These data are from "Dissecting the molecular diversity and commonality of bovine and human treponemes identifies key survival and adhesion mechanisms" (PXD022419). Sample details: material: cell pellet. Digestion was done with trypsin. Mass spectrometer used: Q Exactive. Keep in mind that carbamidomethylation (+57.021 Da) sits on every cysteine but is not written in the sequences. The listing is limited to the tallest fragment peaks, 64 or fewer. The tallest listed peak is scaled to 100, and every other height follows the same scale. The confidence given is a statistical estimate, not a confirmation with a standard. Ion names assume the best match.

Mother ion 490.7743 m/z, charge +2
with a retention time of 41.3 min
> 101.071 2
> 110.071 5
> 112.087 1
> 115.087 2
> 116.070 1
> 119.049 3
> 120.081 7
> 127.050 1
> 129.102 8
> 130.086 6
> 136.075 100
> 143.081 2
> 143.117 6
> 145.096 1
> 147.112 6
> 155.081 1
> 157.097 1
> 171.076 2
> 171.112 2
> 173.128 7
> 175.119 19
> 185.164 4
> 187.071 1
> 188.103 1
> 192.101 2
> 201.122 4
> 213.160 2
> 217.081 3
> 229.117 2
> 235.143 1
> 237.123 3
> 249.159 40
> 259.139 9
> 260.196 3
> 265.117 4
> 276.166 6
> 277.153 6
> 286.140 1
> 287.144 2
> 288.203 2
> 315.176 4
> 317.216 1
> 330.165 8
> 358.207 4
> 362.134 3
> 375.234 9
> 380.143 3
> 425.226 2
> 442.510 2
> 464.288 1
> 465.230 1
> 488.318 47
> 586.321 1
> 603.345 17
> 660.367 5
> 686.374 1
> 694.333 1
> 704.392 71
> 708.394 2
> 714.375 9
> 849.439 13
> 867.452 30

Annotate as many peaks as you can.
y1+	175.119
y2+	276.166
y3+	375.234
y4+	488.318
y5+	603.345
y6+	704.392
y7+	867.452
b2+	277.153
y3-NH3+	358.207
y5-NH3+	586.321
y7-H2O+	849.439
y7-H2O++	425.226
a2+	249.159
int(VT-CO)	173.128
int(IV-CO)	185.164
int(VT)	201.122
int(IV)	213.160
int(TD)	217.081
int(DI)	229.117
int(YT-CO)	237.123
int(YT)	265.117
int(TDI)	330.165
int(YTD-H2O)	362.134
int(YTD)	380.143
imm R-NH3	112.087
imm Y	136.075

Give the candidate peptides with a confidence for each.
IYTDIVTR [high, 99%]